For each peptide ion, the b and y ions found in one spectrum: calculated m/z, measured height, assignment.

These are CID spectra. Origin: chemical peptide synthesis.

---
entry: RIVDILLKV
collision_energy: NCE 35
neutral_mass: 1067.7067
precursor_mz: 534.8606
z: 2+
m_z: [236.678, 246.181, 270.192, 293.220, 299.190, 355.732, 359.265, 369.261, 400.268, 412.274, 456.810, 472.349, 476.321, 484.288, 585.433, 597.372, 700.460, 710.456, 799.529, 823.540, 912.613, 951.635]
abundance: [1, 145, 4, 1, 2, 18, 57, 21, 2, 14, 87, 24, 35, 256, 176, 86, 6, 381, 2, 999, 9, 32]
label: ["y4^2", "y2", "b2", "y5^2", "b5^2", "b6^2", "y3", "b3", "y7^2", "b7^2", "y8^2", "y4", "b8^2", "b4", "y5", "b5", "y6", "b6", "y7", "b7", "y8", "b8"]

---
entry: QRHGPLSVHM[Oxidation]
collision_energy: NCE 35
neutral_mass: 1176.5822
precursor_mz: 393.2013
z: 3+
m_z: [143.087, 152.060, 166.053, 211.617, 240.127, 245.110, 285.167, 288.654, 301.652, 303.112, 345.196, 350.178, 378.689, 402.181, 422.226, 438.246, 447.219, 479.247, 489.213, 506.775, 525.269, 576.300, 602.297, 689.384, 699.349, 756.371, 776.416, 875.485]
abundance: [4, 2, 841, 154, 208, 12, 169, 181, 29, 169, 500, 731, 518, 120, 464, 224, 242, 356, 831, 999, 50, 3, 325, 16, 119, 52, 4, 104]
label: ["b2^2", "y2^2", "y1", "b3^2", "b4^2", "y4^2", "b2", "b5^2", "y5^2", "y2", "b6^2", "y6^2", "y7^2", "y3", "b3", "b8^2", "y8^2", "b4", "y4", "b9^2", "y9^2", "b5", "y5", "b6", "y6", "y7", "b7", "b8"]

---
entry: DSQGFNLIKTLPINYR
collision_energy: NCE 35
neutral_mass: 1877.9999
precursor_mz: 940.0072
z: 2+
m_z: [338.182, 388.146, 452.225, 502.264, 535.215, 559.340, 565.309, 609.330, 649.258, 662.362, 672.904, 714.398, 746.438, 762.342, 771.420, 775.446, 838.978, 852.951, 875.426, 876.494, 882.494, 1003.521, 1004.589, 1104.568, 1117.673, 1217.652, 1230.757, 1344.800, 1427.789, 1491.868, 1541.832, 1548.890, 1676.948, 1704.896, 1763.980]
abundance: [21, 26, 33, 12, 18, 7, 28, 21, 30, 999, 48, 6, 76, 208, 22, 491, 73, 34, 276, 827, 884, 24, 777, 195, 386, 288, 201, 200, 17, 20, 26, 36, 2, 24, 1]
label: ["y2", "b4", "y3", "b9^2", "b5", "y9^2", "y4", "b11^2", "b6", "y5", "y11^2", "b13^2", "y12^2", "b7", "b14^2", "y6", "y14^2", "b15^2", "b8", "y7", "y15^2", "b9", "y8", "b10", "y9", "b11", "y10", "y11", "b13", "y12", "b14", "y13", "y14", "b15", "y15"]

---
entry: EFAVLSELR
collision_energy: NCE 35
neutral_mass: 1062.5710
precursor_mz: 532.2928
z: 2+
m_z: [175.119, 277.118, 288.203, 309.184, 348.155, 358.719, 394.237, 417.246, 447.224, 467.771, 504.278, 560.308, 617.362, 647.340, 716.430, 776.383, 787.467, 889.467, 934.536]
abundance: [18, 27, 53, 1, 41, 7, 12, 93, 79, 2, 461, 50, 999, 18, 102, 10, 107, 9, 1]
label: ["y1", "b2", "y2", "y5^2", "b3", "y6^2", "y7^2", "y3", "b4", "y8^2", "y4", "b5", "y5", "b6", "y6", "b7", "y7", "b8", "y8"]

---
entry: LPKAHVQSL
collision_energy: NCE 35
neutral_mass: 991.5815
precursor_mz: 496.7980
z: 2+
m_z: [211.144, 219.134, 274.171, 292.164, 323.705, 339.239, 347.193, 387.735, 391.730, 410.276, 431.251, 440.256, 446.261, 547.335, 583.320, 646.404, 654.357, 774.462, 782.452, 861.494, 879.505]
abundance: [77, 142, 3, 9, 27, 49, 105, 389, 159, 60, 642, 999, 57, 153, 77, 259, 111, 236, 158, 26, 70]
label: ["b2", "y2", "b5^2", "y5^2", "b6^2", "b3", "y3", "b7^2", "y7^2", "b4", "b8^2", "y8^2", "y4", "b5", "y5", "b6", "y6", "b7", "y7", "b8", "y8"]

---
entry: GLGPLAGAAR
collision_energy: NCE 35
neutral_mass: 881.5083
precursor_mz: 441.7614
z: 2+
m_z: [171.113, 175.119, 223.130, 228.134, 246.156, 279.672, 317.193, 325.187, 328.198, 356.709, 374.215, 413.251, 445.252, 509.308, 558.336, 566.330, 637.367, 655.389, 708.404, 712.410, 825.494]
abundance: [63, 20, 1, 34, 25, 10, 29, 8, 399, 999, 537, 22, 29, 342, 36, 15, 14, 94, 17, 304, 1]
label: ["b2", "y1", "y5^2", "b3", "y2", "y6^2", "y3", "b4", "y7^2", "y8^2", "y4", "y9^2", "y5", "b6", "y6", "b7", "b8", "y7", "b9", "y8", "y9"]

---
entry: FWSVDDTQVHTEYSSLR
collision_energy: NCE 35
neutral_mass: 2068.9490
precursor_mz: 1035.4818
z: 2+
m_z: [288.203, 334.155, 375.235, 421.187, 462.267, 496.743, 520.255, 546.278, 608.275, 610.307, 625.330, 635.282, 660.831, 718.344, 723.320, 750.309, 754.373, 775.858, 825.392, 848.368, 851.357, 855.421, 868.908, 948.426, 961.948, 979.416, 992.480, 1078.484, 1091.548, 1215.543, 1219.607, 1316.591, 1320.654, 1435.681, 1445.633, 1550.708, 1608.697, 1649.777, 1695.729, 1736.809, 1782.761, 1895.845, 1922.888]
abundance: [1, 40, 22, 19, 68, 8, 6, 13, 12, 17, 217, 47, 39, 86, 2, 39, 220, 94, 106, 6, 44, 440, 419, 9, 88, 43, 999, 62, 385, 196, 196, 136, 338, 239, 110, 220, 67, 38, 20, 95, 6, 29, 1]
label: ["y2", "b2", "y3", "b3", "y4", "y8^2", "b4", "y9^2", "b10^2", "y10^2", "y5", "b5", "y11^2", "y12^2", "b12^2", "b6", "y6", "y13^2", "y14^2", "b14^2", "b7", "y7", "y15^2", "b16^2", "y16^2", "b8", "y8", "b9", "y9", "b10", "y10", "b11", "y11", "y12", "b12", "y13", "b13", "y14", "b14", "y15", "b15", "b16", "y16"]

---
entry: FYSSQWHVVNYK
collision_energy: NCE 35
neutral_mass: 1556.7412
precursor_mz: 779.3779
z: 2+
m_z: [310.176, 311.139, 380.211, 398.171, 424.219, 473.251, 485.203, 518.238, 523.287, 537.280, 580.796, 613.262, 622.356, 624.312, 624.793, 705.844, 706.325, 759.415, 799.341, 936.400, 945.494, 1035.468, 1073.553, 1134.537, 1160.585, 1247.617, 1248.580, 1410.680, 1411.643]
abundance: [162, 136, 49, 68, 379, 18, 15, 5, 513, 25, 209, 97, 435, 999, 999, 191, 186, 771, 108, 294, 759, 465, 172, 526, 214, 479, 473, 12, 170]
label: ["y2", "b2", "y6^2", "b3", "y3", "y7^2", "b4", "b8^2", "y4", "y8^2", "y9^2", "b5", "y5", "y10^2", "b10^2", "y11^2", "b11^2", "y6", "b6", "b7", "y7", "b8", "y8", "b9", "y9", "y10", "b10", "y11", "b11"]